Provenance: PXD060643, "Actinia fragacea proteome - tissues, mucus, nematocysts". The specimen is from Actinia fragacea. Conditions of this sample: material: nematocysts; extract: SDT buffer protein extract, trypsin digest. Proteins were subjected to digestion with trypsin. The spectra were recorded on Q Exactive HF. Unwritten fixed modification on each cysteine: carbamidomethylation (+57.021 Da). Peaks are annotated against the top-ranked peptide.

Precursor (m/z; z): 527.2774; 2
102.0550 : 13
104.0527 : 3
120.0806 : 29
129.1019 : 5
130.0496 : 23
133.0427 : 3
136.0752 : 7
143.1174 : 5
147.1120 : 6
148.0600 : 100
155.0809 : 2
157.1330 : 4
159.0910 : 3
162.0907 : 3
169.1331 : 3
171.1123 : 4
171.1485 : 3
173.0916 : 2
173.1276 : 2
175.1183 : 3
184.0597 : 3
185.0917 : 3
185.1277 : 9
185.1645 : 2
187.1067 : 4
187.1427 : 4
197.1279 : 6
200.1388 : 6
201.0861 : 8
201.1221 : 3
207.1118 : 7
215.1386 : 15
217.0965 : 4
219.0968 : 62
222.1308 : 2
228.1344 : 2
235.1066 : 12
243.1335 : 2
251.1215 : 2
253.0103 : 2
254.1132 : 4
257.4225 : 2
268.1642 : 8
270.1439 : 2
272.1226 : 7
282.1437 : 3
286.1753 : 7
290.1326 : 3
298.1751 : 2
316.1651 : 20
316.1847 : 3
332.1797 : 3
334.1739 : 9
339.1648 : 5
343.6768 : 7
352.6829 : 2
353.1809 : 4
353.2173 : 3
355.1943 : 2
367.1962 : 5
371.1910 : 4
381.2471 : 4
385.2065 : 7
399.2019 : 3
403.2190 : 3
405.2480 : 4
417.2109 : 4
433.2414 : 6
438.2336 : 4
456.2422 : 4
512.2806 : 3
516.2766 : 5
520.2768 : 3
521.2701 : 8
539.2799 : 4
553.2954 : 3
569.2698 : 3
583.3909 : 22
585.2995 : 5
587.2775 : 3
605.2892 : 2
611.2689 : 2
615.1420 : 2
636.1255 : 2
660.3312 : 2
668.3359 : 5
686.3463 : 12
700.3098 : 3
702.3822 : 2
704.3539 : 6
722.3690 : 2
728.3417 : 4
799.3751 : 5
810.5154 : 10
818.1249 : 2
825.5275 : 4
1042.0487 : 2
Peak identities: immonium E (102.06); immonium F (120.08); y(1)-H2O (130.05); y(1) (148.06); int LA-CO (157.13); int LA (185.13); int SV (187.11); int TL-CO (187.14); int TL-H2O (197.13); y(2)-H2O (201.09); a(2) (207.11); int TL (215.14); b(2)-H2O (217.10); y(2) (219.10); b(2) (235.11); int SVV-H2O (268.16); int STT-H2O (272.12); int SVV (286.18); int STT (290.13); int TTL-H2O (298.18); b(3)-H2O (316.17); int TTL (316.18); y(3) (332.18); b(3) (334.17); int STTL (403.22); a(4) (405.25); b(4) (433.24); b(5) (520.28); b(7)-H2O (704.35); b(7) (722.37)
Likeliest peptide: FSVVSTTLAE (99%)
Precursor error: +1.2 ppm; Precursor neutral mass: 1052.540 Da; Order not shown by the fragments: F1-S2